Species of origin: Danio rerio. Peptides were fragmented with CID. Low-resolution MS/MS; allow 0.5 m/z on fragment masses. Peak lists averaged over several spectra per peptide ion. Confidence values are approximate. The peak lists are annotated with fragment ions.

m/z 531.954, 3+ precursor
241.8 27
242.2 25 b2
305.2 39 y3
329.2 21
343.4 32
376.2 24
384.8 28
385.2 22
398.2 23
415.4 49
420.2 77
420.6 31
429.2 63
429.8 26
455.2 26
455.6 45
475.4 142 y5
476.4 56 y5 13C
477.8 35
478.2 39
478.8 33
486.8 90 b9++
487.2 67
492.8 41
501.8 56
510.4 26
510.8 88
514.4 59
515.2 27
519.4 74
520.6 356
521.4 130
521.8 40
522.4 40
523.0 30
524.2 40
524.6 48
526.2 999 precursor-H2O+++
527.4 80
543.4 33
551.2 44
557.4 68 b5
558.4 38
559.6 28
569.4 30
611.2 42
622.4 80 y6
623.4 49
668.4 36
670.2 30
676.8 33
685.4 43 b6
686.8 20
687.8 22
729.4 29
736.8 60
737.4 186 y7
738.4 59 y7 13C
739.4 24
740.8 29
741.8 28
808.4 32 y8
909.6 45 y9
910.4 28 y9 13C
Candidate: IKDTVQTADFGLTGK
Est. probability: 99%
Competing matches: none found
Mods: none; Elemental formula: C70H116N18O24; Theoretical neutral mass: 1592.8410 Da; Share of listed intensity explained: 44%; Backbone bonds with an ion: 8 of 14; Order taken from the database: I1-K2, D3-V5, G11-L12, T13-K15